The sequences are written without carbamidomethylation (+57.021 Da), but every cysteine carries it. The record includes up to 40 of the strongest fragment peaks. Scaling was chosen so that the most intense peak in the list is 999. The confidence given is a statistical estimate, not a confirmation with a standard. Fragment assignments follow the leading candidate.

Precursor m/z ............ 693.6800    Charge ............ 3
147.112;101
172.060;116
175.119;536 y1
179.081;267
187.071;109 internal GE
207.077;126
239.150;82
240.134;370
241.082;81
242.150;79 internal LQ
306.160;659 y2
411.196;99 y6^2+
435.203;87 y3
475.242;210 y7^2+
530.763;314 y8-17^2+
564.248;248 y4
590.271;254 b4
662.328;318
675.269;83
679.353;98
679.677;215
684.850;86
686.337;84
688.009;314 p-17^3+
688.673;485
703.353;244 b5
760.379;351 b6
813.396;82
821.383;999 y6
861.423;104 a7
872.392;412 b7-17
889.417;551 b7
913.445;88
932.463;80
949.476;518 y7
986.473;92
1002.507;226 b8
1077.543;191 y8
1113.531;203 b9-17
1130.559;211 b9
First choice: (carb)-RNEFLGELQKKEEEMR
Assignment confidence: almost certain
Elemental formula: C87H143N27O30S | Monoisotopic mass: 2078.0215 Da | Bonds covered: 11 of 15 | Residues the ladder does not order: R1-F4, K11-E12

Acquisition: Sample: Homo sapiens. Sample details: material: lung tissue; clinical group: adjacent non-tumor lung; method: label-free LC-MS/MS, Q Exactive, basic reversed-phase fractionation; fraction: bRPLC fraction 11. Digestion: trypsin. Precursors were fragmented using HCD.